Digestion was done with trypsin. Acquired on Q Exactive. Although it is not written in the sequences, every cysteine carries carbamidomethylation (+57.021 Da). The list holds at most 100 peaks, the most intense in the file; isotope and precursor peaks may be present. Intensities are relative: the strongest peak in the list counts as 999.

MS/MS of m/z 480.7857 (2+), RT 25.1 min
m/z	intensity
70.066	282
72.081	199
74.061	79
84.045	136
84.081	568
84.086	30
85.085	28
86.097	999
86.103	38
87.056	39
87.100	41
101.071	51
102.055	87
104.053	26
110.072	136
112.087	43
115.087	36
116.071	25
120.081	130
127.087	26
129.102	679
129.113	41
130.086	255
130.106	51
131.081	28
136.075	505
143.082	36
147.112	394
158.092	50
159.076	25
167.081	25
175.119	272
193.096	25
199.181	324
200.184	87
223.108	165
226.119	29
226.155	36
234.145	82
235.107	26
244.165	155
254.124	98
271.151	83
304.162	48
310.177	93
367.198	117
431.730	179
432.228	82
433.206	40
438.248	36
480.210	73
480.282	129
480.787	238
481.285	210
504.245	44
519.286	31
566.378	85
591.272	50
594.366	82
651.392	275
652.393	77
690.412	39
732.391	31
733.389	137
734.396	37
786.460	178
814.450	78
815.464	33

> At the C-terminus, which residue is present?
Lysine, i.e. K.

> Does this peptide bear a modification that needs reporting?
No modifications to list.

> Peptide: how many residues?
The peptide has 8 residues.

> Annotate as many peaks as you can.
70.066 is P immonium | 84.081 is K-NH3 immonium | 85.085 is K-NH3 immonium isotope | 86.097 is L/I immonium | 87.056 is a1 | 87.100 is L/I immonium isotope | 112.087 is R-NH3 immonium | 129.102 is y1-H2O | 129.113 is R immonium | 130.086 is y1-NH3 | 130.106 is y1-H2O isotope | 136.075 is Y immonium | 147.112 is y1 | 254.124 is b2-NH3 | 271.151 is b2 | 310.177 is y2 | 367.198 is y3 | 480.787 is precursor(2+) | 481.285 is precursor(2+) isotope | 566.378 is a5 | 594.366 is b5 | 651.392 is b6 | 652.393 is b6 isotope | 690.412 is y6 | 786.460 is a7 | 814.450 is b7

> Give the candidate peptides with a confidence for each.
1. NRPIIGYK	90%